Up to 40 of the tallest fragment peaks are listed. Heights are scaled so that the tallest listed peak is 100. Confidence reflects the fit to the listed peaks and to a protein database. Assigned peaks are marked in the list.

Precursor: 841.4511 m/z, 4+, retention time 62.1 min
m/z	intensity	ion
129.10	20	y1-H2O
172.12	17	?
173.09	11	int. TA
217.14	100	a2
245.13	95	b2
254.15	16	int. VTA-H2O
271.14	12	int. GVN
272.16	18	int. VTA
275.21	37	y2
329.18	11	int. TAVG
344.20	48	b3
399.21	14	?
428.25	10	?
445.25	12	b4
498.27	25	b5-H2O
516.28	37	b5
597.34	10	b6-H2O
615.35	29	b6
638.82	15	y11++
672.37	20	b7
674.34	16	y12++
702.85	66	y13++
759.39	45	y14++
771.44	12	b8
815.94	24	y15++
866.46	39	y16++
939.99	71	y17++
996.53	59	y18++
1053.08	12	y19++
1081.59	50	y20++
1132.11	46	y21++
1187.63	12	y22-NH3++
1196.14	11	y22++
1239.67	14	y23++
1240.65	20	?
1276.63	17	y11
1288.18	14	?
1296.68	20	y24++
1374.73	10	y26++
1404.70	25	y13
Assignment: MLVTAVGVNSQTGIIFTLLGAGGEEEEKKDKK
Confidence in the match: 99%
Modifications: none
Cleavages seen: 21 of 31
Protein: Plasma membrane calcium-transporting ATPase 2 (ATP2B2, Q01814)
Residues: 271-302
Taxon: Homo sapiens

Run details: The analysed material came from Homo sapiens. The proteins were cleaved with trypsin. The fragments were produced by HCD.